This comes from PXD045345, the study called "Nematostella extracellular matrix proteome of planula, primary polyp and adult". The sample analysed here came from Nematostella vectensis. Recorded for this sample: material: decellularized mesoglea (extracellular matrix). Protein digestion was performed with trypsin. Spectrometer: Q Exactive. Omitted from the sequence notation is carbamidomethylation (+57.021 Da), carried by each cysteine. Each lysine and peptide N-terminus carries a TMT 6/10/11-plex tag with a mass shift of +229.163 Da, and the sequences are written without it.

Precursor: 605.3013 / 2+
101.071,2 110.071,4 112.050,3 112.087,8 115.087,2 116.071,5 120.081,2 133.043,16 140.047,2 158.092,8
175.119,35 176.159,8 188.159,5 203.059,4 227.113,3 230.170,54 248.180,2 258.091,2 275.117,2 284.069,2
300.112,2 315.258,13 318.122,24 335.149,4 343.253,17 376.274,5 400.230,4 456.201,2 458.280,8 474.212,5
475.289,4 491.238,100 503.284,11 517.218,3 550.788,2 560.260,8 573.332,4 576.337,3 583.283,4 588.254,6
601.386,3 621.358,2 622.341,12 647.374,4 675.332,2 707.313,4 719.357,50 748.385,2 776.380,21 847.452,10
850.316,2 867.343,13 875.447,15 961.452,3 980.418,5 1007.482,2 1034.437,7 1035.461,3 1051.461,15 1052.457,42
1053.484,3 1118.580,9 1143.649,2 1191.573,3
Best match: LCTN[Deamidated]GVCR (99%)
Formula: C45[13C]4H85N14[15N]O16S2
Theoretical neutral mass: 1208.5845 Da
Error: +3.0 ppm
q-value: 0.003
Protein match: EGF-like domain-containing protein (NEMVEDRAFT_v1g22881, A7SBY9)
Protein positions: 180-187
Order not fixed by the main ion series: T3-N4
Peak annotations: 112.087: immonium R-17 | 133.043: immonium C(cam) | 158.092: y1-17 | 175.119: y1 | 230.170: tag ion | 315.258: a1 | 318.122: y2-17 | 335.149: y2 | 343.253: b1 | 474.212: y4-17 | 475.289: a2 | 491.238: y4 | 503.284: b2 | 576.337: a3 | 707.313: y6 | 719.357: b4 | 748.385: a5 | 776.380: b5 | 847.452: a6 | 850.316: y7-17 | 867.343: y7 | 875.447: b6